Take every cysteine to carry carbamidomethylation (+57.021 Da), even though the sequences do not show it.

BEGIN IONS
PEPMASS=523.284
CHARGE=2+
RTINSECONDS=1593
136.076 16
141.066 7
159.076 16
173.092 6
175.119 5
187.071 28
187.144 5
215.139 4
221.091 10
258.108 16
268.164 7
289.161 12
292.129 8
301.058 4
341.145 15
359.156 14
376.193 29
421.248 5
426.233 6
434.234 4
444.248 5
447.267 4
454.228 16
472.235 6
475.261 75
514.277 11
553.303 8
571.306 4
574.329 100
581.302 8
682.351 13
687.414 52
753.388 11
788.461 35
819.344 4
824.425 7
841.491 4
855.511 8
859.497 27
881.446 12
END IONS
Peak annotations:
  574.329 y6
  475.261 y5
  687.414 y7
  788.461 y8
  376.193 y4
  187.071 b2
  859.497 y9
  454.228 b5-18
  258.108 b3
  159.076 a2
  341.145 b4-18
  359.156 b4
  289.161 y3
  514.277 precursor-18^2+
  173.092 int AT
  472.235 b5
  421.248 y9-18^2+
  175.119 y1
  187.144 int TL-28
  215.139 int TL
  571.306 b6
  841.491 y9-18
Possible peptides:
1) GEATLVVSGGR: 99%
Chemical formula: C43H76N14O16
Share of listed intensity explained: 77%
Bonds covered: 8 of 10
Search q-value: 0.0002
Order not shown by the fragments: G1-E2
Apparently also in the isolation window: YGAATFTSAR, charge 2, m/z 522.76; its peaks: b2 221.091, b3 292.129, y4 434.234, y5 581.302, y6 682.351, y7 753.388, y8 824.425, y9 881.446

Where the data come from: Protease for the digest: trypsin. Instrument: LTQ Orbitrap Elite, HCD.